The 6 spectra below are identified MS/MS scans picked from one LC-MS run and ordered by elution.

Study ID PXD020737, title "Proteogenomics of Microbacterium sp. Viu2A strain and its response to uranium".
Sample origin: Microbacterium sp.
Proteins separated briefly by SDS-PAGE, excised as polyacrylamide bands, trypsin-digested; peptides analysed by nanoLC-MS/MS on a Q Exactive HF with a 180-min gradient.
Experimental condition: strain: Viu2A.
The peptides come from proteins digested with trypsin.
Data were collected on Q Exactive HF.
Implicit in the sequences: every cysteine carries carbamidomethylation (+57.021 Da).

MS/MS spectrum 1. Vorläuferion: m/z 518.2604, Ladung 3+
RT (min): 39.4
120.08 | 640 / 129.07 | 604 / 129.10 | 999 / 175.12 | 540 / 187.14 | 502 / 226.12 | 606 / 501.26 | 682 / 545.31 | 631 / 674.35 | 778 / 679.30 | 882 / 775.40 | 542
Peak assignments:
m/z 175.12: y(1)
m/z 545.31: y(4)
m/z 674.35: y(5)
m/z 679.30: b(6)
m/z 775.40: y(6)
Proposed sequence: GSDKYQVTEELQR
ID confidence: 90%
Error: +4.2 ppm

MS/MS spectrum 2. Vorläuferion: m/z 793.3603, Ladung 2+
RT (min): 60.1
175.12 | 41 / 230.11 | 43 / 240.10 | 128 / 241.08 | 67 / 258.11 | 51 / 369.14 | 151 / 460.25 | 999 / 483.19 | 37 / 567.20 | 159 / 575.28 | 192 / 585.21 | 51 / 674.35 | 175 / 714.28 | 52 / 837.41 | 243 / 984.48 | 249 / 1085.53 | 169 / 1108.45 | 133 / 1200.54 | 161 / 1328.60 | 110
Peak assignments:
m/z 175.12: y(1)
m/z 230.11: a(2)
m/z 240.10: b(2)-18
m/z 241.08: b(2)-17
m/z 258.11: b(2)
m/z 369.14: b(3)-17
m/z 460.25: y(4)
m/z 483.19: b(4)-18
m/z 575.28: y(5)
m/z 585.21: b(5)-17
m/z 674.35: y(6)
m/z 837.41: y(7)
m/z 984.48: y(8)
m/z 1085.53: y(9)
m/z 1108.45: b(9)-18
m/z 1200.54: y(10)
m/z 1328.60: y(11)
Proposed sequence: QEQDTFYVDPTSR
ID confidence: 99%
Error: +0.3 ppm

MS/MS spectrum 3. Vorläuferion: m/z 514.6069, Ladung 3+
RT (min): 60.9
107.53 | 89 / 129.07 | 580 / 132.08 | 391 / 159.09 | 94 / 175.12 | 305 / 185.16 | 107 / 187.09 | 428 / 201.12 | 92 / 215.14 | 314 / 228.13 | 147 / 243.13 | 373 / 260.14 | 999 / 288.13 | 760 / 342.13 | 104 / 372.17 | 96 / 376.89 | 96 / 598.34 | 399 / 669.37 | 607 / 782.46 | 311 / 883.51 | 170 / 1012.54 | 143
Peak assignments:
m/z 129.07: internal-AG
m/z 159.09: W immonium
m/z 175.12: y(1)
m/z 215.14: internal-TL
m/z 243.13: internal-LE
m/z 260.14: a(2)
m/z 288.13: b(2)
m/z 372.17: internal-LEE
m/z 598.34: y(5)
m/z 669.37: y(6)
m/z 782.46: y(7)
m/z 883.51: y(8)
m/z 1012.54: y(9)
Proposed sequence: TWLEETLAGHTKR
ID confidence: 99%
Error: -0.6 ppm

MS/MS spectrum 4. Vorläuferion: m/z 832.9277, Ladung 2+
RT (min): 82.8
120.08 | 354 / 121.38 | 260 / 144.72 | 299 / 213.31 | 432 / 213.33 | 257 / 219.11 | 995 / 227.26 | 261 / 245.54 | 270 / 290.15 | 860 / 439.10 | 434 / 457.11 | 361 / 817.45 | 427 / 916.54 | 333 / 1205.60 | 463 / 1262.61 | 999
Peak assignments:
m/z 120.08: F immonium
m/z 219.11: b(2)
m/z 290.15: b(3)
m/z 817.45: y(8)
m/z 1205.60: y(11)
m/z 1262.61: y(12)
Proposed sequence: FAALGCEVTLTNGVGR
ID confidence: 90%
Error: +3.4 ppm

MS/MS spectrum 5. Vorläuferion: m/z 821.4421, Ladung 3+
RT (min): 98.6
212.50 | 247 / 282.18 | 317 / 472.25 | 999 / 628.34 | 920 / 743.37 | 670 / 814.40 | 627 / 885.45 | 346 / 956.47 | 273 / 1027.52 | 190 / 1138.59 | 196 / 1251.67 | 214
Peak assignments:
m/z 282.18: b(3)-18
m/z 472.25: y(4)
m/z 628.34: y(6)
m/z 743.37: y(7)
m/z 814.40: y(8)
m/z 885.45: y(9)
m/z 956.47: y(10)
m/z 1027.52: y(11)
m/z 1138.59: b(12)
m/z 1251.67: b(13)
Proposed sequence: VTVVGNPANTNALIAAAAADGVPAER
ID confidence: 90%
Error: +4.9 ppm

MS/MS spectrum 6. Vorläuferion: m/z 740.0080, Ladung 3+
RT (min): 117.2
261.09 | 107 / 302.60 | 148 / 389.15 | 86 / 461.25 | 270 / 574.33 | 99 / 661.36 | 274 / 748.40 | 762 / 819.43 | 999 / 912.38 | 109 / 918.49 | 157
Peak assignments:
m/z 261.09: internal-EM
m/z 389.15: internal-MEQ
m/z 461.25: y(4)
m/z 574.33: y(5)
m/z 661.36: y(6)
m/z 748.40: y(7)
m/z 819.43: y(8)
m/z 912.38: b(9)
m/z 918.49: y(9)
Proposed sequence: ADFGASYAEMEQVASSLSQAR
ID confidence: 90%
Error: +0.6 ppm